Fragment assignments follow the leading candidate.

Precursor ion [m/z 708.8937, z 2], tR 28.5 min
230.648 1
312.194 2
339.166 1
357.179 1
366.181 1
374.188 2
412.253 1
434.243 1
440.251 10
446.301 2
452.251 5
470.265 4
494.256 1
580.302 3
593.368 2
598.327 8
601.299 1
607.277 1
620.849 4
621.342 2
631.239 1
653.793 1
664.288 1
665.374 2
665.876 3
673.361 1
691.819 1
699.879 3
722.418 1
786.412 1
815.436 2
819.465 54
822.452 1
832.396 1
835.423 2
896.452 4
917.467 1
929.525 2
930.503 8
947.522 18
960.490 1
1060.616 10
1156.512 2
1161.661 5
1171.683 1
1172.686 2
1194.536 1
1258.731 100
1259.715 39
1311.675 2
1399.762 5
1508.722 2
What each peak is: 446.301 [y4], 593.368 [y5], 722.418 [y6], 819.465 [y7], 947.522 [y8], 1060.616 [y9], 1161.661 [y10], 1258.731 [y11], 665.374 [y12^2], 357.179 [b4], 470.265 [b5], 598.327 [b6], 929.525 [y8-H2O], 930.503 [y8-NH3], 620.849 [y11-H2O^2], 621.342 [y11-NH3^2], 339.166 [b4-H2O], 452.251 [b5-H2O], 580.302 [b6-H2O], 699.879 [p-H2O^2], 312.194 [int PTL], 440.251 [int PTLQ], 673.361 [int PEFVTV]
Rank 1: SAPTLQPEFVTVK [99%]
PTMs: none
Monoisotopic mass: 1415.7660 Da
Explained intensity: 74%
Bond coverage: 9 of 12
Neutral mass: 1415.773 Da
Stretches of unproven order: V10-K13

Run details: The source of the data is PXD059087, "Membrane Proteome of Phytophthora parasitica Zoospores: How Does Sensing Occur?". Source organism: Phytophthora nicotianae. Recorded for this sample: material: zoospore flagella membrane fraction; time: zoospore stage; medium: V8 liquid medium, then 2% water agar for 7 days, zoospores released in water; extract: membrane-enriched (Mem-PER), SDS-PAGE gel band in-gel tryptic digest. Cleavage enzyme: trypsin. Instrument | timsTOF Pro.